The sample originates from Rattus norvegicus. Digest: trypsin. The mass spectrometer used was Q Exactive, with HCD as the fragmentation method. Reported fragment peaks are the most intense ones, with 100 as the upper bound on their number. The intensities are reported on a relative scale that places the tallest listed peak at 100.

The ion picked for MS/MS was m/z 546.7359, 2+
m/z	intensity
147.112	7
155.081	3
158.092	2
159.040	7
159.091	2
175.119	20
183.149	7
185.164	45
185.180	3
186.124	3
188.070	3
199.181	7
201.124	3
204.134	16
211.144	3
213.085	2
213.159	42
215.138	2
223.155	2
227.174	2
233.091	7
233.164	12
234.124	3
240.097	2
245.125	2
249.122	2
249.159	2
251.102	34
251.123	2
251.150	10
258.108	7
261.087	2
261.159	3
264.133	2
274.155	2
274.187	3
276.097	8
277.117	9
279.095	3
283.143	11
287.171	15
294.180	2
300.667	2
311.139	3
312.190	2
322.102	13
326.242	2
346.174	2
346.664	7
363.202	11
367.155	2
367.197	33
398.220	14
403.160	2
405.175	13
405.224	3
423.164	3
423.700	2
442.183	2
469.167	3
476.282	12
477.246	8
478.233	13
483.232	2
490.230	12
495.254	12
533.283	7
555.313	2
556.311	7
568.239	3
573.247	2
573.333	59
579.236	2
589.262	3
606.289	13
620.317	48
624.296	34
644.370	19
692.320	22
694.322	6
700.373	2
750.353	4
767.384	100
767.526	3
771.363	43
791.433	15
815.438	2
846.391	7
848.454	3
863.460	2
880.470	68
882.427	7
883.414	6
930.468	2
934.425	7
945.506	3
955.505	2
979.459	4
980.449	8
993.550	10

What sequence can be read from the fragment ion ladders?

Neutral precursor mass: 1091.457 Da, from m/z 546.7359 at charge 2+.

Starting from water plus a proton (19.018), the y series reads from the C-terminus:
y1 147.112: +128.094 = K
y2 204.134: +57.022 = G
y3 367.197: +163.063 = Y
y4 495.254: +128.057 = Q
y5 624.296: +129.042 = E
y6 771.363: +147.067 = F
y7 934.425: +163.062 = Y
Whole peptide (MH+) minus the last y ion: 158.04 = D with the terminal +43.01

From a start of one proton (1.007), the b ions read from the N-terminal end:
b1 159.040: +158.033 = D with the terminal +43.01
b2 322.102: +163.062 = Y
b3 469.167: +147.065 = F

Record: peptide (+43.01)-DYFEQYGK, matched; mass 1091.456 Da, calculated.

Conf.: 90%
Ion assignments: 147.112 -> y1, 159.040 -> b1, 186.124 -> y2-H2O, 204.134 -> y2, 322.102 -> b2, 367.197 -> y3, 469.167 -> b3, 477.246 -> y4-H2O, 478.233 -> y4-NH3, 495.254 -> y4, 606.289 -> y5-H2O, 624.296 -> y5, 771.363 -> y6, 934.425 -> y7